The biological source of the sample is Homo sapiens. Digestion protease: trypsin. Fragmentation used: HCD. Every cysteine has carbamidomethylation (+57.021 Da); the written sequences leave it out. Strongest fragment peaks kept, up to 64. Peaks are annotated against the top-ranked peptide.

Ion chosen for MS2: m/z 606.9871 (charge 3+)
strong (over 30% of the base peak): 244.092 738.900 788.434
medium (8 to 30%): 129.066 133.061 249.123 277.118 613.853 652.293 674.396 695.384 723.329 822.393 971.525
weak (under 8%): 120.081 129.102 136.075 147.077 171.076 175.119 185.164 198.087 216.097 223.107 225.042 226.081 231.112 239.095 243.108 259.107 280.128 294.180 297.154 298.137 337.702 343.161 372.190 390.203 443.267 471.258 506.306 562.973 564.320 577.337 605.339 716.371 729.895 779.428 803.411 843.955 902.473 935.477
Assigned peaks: y1 +R at 175.119; y4 +FLA at 506.306; y6 +PA at 674.396; y6^2+ at 337.702; y9 +PAE at 971.525; y10^2+ +R at 564.320; y11^2+ +V at 613.853; y12^2+ +Y at 695.384; y13^2+ +S at 738.900; y14^2+ +V at 788.434; b2 +N(deam)Q at 244.092; b3 +V at 343.161; y11-NH3^2+ at 605.339; y13-H2O^2+ at 729.895; y14-H2O^2+ at 779.428; y15-NH3^2+ at 843.955; b2-H2O at 226.081; a2 at 216.097; internal PAE-H2O at 280.128; internal PAE at 298.137; F immonium at 120.081; Y immonium at 136.075
Ranking:
1) N(deam)QVSYVRPAEPAFLAR: 60%
2) NQ(deam)VSYVRPAEPAFLAR: 40%
Protein's organism: Homo sapiens
Observed mass: 1817.939 Da